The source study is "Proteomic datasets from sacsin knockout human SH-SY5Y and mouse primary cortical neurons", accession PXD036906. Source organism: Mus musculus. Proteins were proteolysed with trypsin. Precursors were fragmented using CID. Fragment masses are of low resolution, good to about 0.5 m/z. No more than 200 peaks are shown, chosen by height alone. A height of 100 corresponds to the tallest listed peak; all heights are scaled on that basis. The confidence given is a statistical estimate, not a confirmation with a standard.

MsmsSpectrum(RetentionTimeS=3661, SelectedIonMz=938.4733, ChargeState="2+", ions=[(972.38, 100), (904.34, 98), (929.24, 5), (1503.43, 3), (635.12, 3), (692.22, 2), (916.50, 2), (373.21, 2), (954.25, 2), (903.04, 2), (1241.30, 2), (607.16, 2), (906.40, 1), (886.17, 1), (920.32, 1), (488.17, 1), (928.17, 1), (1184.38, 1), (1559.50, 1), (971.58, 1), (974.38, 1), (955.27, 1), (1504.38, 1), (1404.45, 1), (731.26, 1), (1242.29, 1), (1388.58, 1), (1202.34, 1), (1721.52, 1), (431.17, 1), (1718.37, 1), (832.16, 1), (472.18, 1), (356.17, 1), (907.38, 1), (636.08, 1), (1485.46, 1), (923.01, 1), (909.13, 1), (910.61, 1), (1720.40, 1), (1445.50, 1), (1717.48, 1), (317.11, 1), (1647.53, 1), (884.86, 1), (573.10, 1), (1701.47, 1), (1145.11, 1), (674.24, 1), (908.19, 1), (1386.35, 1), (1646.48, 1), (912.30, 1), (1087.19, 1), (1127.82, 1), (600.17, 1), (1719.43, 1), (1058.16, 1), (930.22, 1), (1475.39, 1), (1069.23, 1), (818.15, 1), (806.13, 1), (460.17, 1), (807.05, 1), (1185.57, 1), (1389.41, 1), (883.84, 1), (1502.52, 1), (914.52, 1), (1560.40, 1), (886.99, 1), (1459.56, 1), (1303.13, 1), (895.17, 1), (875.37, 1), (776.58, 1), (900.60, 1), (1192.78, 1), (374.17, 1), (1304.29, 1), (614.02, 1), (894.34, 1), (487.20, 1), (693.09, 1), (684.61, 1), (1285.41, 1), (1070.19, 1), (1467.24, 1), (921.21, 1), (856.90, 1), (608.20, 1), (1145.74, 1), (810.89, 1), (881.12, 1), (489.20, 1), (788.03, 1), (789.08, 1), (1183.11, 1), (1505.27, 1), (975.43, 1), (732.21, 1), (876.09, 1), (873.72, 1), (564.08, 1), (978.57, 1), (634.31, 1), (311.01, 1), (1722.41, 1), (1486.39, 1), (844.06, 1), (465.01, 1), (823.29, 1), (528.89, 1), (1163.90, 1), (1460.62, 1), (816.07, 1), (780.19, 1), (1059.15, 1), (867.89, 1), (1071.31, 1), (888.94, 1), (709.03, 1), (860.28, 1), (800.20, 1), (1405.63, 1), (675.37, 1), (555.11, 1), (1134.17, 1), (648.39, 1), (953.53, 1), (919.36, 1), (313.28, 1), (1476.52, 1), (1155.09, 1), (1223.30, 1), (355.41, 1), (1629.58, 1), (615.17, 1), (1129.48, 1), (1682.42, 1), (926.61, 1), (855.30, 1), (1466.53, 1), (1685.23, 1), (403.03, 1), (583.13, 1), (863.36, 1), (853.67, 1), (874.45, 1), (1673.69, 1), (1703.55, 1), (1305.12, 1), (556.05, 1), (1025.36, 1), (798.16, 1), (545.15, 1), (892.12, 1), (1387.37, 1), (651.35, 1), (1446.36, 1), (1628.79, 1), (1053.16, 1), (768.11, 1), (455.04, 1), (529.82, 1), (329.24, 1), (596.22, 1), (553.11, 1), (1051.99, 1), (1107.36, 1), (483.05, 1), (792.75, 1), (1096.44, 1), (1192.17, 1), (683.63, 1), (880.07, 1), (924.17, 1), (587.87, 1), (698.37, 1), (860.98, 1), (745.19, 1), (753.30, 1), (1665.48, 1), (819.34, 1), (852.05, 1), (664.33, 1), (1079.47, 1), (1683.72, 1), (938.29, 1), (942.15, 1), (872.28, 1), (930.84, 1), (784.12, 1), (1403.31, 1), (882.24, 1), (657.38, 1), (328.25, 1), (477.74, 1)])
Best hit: (tmt)-SGGGFGPDPGSGTTVPTR
Certainty: 0.90
Modified residues: a TMT 6/10/11-plex tag on the N-terminus
Calculated monoisotopic mass: 1874.9325 Da
Matched intensity: 81%
Cleavages seen: 4 of 17
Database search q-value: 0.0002
Observed mass: 1874.932 Da
Peak assignments: b5 at 635.12, b5 iso1 at 636.08, b6 at 692.22, b6 iso1 at 693.09, b8 at 904.34, prec-H2O++ at 929.24, y10 at 972.38, b15 at 1503.43, b15 iso1 at 1504.38